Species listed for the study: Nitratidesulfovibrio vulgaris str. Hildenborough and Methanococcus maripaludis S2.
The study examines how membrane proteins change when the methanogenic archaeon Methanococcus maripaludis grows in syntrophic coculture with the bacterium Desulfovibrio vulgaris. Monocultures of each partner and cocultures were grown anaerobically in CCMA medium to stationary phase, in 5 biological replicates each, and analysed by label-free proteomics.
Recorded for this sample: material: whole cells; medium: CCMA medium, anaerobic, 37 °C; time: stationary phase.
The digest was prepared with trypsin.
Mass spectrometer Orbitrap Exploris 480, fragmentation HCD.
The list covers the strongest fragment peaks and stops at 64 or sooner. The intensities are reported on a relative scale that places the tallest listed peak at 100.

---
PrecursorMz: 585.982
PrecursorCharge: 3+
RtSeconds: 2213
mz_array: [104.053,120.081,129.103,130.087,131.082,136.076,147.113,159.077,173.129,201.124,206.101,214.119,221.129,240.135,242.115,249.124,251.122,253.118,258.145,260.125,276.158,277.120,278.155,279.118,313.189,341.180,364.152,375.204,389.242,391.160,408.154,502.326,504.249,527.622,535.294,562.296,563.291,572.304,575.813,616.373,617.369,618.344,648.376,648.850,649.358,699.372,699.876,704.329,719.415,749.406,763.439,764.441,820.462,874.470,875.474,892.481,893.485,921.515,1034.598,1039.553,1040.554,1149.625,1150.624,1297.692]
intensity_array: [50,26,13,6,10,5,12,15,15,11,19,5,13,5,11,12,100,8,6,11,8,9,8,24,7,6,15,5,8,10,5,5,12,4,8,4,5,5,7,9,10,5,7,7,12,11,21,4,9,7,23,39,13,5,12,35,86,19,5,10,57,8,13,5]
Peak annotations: 104.05 immonium M, 120.08 immonium F, 129.10 y1-H2O, 130.09 y1-NH3, 131.08 a2, 147.11 y1, 159.08 b2, 240.14 GTV-H2O internal, 242.12 b3-H2O, 258.15 GTV internal, 260.13 b3, 278.16 y2, 341.18 b4-H2O, 364.15 TFD internal, 535.29 y4, 648.38 y5, 648.85 y11++, 699.37 y12++, 704.33 b7-H2O, 719.42 y6, 820.46 y7, 921.52 y8, 1034.60 y9, 1149.63 y10
Likeliest peptide: TGTVTFDITTAIKEMK
Chance of being right: 0.99
PTMs: none
Matched intensity: 30%
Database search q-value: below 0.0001
Order not fixed by the main ion series: T1-G2, K13-E14
Another precursor seems to contribute: MFEFNLIEK, 2+, precursor 585.80. Ions: 276.16 y2, 279.12 b2, 389.24 y3, 502.33 y4, 616.37 y5, 763.44 y6, 892.48 y7, 1039.55 y8